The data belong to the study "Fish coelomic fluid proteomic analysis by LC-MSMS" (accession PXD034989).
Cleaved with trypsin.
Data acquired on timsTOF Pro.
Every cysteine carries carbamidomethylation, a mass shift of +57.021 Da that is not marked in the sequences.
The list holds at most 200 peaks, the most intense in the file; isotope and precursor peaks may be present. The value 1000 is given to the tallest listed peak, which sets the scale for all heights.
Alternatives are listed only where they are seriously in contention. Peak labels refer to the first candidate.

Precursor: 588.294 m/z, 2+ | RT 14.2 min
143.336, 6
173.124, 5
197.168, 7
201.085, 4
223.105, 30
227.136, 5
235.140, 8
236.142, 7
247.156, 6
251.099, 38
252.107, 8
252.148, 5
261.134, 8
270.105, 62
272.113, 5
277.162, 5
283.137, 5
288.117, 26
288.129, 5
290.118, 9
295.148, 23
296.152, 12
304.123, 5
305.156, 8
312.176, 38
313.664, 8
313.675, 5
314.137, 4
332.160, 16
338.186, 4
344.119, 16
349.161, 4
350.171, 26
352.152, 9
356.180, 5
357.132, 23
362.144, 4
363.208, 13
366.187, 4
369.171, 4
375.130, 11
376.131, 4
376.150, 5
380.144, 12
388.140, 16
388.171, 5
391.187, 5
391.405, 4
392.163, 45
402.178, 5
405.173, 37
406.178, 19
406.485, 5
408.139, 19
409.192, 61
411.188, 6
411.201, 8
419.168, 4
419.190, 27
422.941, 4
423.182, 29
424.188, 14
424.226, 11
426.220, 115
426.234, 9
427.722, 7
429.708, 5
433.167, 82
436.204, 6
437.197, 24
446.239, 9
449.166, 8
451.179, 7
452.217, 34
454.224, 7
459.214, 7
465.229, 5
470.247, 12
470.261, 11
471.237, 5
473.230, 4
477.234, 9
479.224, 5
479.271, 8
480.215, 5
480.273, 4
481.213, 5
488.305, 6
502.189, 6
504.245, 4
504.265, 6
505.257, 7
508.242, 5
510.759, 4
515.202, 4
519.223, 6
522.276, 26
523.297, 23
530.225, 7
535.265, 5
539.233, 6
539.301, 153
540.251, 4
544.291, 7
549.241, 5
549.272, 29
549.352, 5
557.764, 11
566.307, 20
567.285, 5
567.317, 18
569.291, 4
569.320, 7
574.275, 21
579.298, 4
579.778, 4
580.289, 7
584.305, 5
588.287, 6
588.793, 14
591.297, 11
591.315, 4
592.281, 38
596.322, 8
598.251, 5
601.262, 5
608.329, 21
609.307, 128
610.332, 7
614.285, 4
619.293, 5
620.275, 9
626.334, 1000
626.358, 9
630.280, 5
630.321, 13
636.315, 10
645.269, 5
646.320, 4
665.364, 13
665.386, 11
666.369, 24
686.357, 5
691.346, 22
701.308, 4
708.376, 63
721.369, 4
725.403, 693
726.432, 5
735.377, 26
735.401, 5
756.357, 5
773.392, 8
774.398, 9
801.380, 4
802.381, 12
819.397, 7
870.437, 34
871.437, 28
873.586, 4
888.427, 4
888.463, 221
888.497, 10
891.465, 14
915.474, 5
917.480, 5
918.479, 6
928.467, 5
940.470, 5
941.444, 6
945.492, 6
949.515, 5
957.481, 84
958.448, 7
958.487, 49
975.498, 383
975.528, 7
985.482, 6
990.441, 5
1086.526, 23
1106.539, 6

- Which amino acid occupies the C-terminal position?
  Residue: arginine (R).

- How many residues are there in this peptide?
  The peptide is 10 residues long.

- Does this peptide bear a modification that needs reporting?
  No modification to report.

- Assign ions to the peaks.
  b2 (201.085) | int. NH (252.107) | b3-H2O (270.105) | b3 (288.117) | y2-NH3 (295.148) | y5-NH3 2+ (305.156) | y2 (312.176) | y5 2+ (313.675) | int. SYV-H2O (332.160) | int. SYV (350.171) | y6 2+ (363.208) | int. ESY (380.144) | y3-NH3 (409.192) | y3 (426.220) | b4-H2O (433.167) | b4 (451.179) | y4-NH3 (522.276) | y4 (539.301) | precursor-NH3 2+ (579.778) | precursor 2+ (588.287) | y5-H2O (608.329) | y5-NH3 (609.307) | y5 (626.334) | y6-NH3 (708.376) | y6 (725.403) | y7 (888.463) | y8-H2O (957.481) | y8-H2O iso1 (958.487) | y8 (975.498) | y9-H2O (1086.526)

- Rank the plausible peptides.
  AESYVSINHR (firm, 99%)

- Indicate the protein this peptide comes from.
  Complement system-related protein C5-1 (A0A5Q2U831, Cyprinus carpio), residues 455 to 464; number of other genes with the same peptide: 4.

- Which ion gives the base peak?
  That's y5 at m/z 626.334, in other words the last 5 residues (SINHR), charge 1+.

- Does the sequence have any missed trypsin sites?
  No.